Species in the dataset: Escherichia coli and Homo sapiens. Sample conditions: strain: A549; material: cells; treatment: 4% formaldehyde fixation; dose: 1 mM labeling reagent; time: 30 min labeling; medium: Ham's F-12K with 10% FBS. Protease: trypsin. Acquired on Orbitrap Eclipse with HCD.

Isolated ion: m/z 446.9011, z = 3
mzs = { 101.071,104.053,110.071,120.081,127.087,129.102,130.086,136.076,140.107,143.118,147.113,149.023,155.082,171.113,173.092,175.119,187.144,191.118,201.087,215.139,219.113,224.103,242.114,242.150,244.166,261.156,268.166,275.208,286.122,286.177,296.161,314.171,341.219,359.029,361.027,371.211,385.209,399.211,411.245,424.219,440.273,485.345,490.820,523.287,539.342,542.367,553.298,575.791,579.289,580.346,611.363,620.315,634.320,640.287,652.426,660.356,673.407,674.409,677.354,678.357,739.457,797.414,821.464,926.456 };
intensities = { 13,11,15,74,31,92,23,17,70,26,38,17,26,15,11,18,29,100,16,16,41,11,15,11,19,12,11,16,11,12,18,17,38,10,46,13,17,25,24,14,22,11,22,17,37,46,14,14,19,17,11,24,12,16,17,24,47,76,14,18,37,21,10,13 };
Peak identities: 129.102 is y1-H2O; 147.113 is y1; 143.118 is a2; 399.211 is y6++; 620.315 is y10++; 660.356 is y5; 130.086 is y1-NH3; 797.414 is y6; 110.071 is imm. H; 171.113 is b2; 575.791 is y9-H2O++; 926.456 is y7
Plausible peptides:
* VAEIEHAEK[+56.0262]EK (0.35)
* none of these (0.65)